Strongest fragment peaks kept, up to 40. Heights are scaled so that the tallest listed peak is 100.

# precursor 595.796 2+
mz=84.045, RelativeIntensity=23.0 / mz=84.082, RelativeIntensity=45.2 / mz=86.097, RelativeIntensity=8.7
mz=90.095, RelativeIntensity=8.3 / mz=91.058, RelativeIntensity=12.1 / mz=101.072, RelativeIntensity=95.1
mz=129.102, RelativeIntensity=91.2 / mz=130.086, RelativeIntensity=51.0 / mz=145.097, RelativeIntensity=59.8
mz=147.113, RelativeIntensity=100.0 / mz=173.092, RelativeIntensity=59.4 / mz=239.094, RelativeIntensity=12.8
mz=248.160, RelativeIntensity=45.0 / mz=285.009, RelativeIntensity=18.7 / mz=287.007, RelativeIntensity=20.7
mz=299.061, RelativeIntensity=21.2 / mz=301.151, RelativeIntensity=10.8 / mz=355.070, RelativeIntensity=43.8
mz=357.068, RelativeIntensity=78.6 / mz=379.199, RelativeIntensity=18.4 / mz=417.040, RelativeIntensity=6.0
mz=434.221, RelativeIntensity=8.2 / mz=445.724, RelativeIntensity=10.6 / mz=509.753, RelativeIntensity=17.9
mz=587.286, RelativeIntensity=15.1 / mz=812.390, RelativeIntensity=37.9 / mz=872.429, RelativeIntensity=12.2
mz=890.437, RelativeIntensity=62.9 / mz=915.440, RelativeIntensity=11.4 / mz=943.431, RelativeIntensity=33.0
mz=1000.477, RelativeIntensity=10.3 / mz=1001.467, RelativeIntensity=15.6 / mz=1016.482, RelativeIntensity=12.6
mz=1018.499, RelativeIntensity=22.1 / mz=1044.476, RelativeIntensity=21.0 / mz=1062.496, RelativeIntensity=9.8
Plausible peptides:
1) TAQPREEMTK (confidence 99%)
Elemental formula: C48H83N15O18S; Monoisotopic mass: 1189.5761 Da; Source protein: RNA binding motif protein 6 (Rbm6, S4R1W5); Protein's organism: Mus musculus; Measured neutral mass: 1189.577 Da; Order not fixed by the main ion series: T1-A2, P4-E7
Matched peaks:
147.113	y(1)+ +K
248.160	y(2)+ +T
379.199	y(3)+ +M
890.437	y(7)+
445.724	y(7)++
1018.499	y(8)+ +Q
509.753	y(8)++
173.092	b(2)+ +TA
301.151	b(3)+ +Q
812.390	b(7)+
943.431	b(8)+ +M
1044.476	b(9)+ +T
129.102	y(1)-H2O+
130.086	y(1)-NH3+
872.429	y(7)-H2O+
1001.467	y(8)-NH3+
145.097	a(2)+
915.440	a(8)+
1016.482	a(9)+
587.286	precursor-NH3++
84.045	immonium E-H2O
84.082	immonium K-NH3
101.072	immonium Q

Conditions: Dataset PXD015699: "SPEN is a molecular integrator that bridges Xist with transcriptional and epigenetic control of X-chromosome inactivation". The sample was obtained from Mus musculus. The sample was digested using trypsin. Mass spectrometer Q Exactive HF-X, fragmentation HCD.